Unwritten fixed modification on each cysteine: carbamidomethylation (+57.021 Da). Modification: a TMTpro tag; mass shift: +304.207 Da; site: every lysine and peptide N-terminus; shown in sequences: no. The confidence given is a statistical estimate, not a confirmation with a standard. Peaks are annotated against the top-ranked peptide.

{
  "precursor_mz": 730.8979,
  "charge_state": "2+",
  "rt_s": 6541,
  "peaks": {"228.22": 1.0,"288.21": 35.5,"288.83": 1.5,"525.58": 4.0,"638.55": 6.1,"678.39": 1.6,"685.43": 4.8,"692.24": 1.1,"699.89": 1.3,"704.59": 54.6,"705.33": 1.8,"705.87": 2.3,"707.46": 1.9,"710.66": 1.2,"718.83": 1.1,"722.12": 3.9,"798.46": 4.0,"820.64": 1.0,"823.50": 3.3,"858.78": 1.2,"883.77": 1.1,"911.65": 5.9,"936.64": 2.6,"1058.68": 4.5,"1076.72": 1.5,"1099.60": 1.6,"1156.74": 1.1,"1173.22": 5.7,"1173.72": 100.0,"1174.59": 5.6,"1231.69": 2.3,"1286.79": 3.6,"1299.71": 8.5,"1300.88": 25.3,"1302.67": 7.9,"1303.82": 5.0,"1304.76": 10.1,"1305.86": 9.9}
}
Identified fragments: 1173.72 b7, 288.21 y2, 638.55 b3, 911.65 b5, 1174.59 b7 M+1, 1058.68 b6, 525.58 b2, 798.46 b4, 722.12 parent-18^2, 1286.79 b8, 823.50 y6, 936.64 y7
Rank 1: GYICIFDIR
Conf.: 99%
Other contenders: none
Mods: only the fixed ones | Molecular formula: C61[13C]7H106N14[15N]2O17S | Precursor mass error: -0.4 ppm | Cleavages seen: 7 of 8 | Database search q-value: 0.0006 | From protein: DmX-like protein 2 (Dmxl2, Q8BPN8) | Species: Mus musculus

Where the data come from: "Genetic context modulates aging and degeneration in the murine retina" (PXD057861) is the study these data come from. The sample is from Mus musculus. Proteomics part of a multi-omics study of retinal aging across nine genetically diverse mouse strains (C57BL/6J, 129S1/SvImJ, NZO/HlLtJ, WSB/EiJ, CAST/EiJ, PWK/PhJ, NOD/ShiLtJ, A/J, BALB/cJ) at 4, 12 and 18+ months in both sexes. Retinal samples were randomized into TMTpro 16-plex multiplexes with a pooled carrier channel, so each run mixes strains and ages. Protease for the digest: trypsin. Instrument: Orbitrap Eclipse; fragmentation: CID. Fragment m/z values are accurate only to about 0.5.